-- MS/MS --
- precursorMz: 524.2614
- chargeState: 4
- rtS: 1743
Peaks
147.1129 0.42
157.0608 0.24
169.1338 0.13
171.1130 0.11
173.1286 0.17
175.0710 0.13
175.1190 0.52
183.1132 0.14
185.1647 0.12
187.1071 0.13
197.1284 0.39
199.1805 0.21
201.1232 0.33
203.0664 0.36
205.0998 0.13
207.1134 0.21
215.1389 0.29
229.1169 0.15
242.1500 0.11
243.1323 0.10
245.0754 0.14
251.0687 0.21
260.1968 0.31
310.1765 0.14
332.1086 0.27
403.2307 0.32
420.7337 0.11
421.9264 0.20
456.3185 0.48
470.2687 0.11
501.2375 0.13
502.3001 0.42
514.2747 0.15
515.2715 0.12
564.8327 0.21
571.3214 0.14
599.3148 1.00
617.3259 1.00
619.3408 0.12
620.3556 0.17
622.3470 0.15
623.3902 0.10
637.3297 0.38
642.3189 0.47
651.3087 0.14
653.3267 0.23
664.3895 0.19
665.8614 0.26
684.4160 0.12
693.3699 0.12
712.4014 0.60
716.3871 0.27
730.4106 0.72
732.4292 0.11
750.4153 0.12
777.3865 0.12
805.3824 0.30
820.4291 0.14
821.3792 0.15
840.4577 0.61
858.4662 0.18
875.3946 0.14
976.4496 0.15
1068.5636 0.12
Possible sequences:
1) SDEVTMTSDEGHVHIPVLK | confident
Elemental formula: C89H144N24O32S; Calculated mass: 2093.0099 Da; Intensity explained: 18%; Cleavages seen: 9 of 18; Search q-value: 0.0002
Peaks accounted for: y1 (147.11) | a2 (175.07) | b2 (203.07) | y2 (260.20) | b3 (332.11) | y4 (456.32) | y10²⁺ (564.83) | y11²⁺ (622.35) | y12²⁺ (665.86) | y13²⁺ (716.39)
Probably mixed in: IRAEEIQIDVVER/3 at m/z 523.96, with y1 (175.12) | y3 (403.23) | y4 (502.30) | b5 (599.31) | y5 (617.33) | b6 (712.40) | y6 (730.41) | b7 (840.46) | y7 (858.47) | b9 (1068.56)

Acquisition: The biological source of the sample is Pocillopora acuta. Sample details: material: whole larvae (pool of 10); time: planula larva. Proteolysis was carried out with trypsin. Instrument used: Q Exactive HF. Fragmentation used: HCD.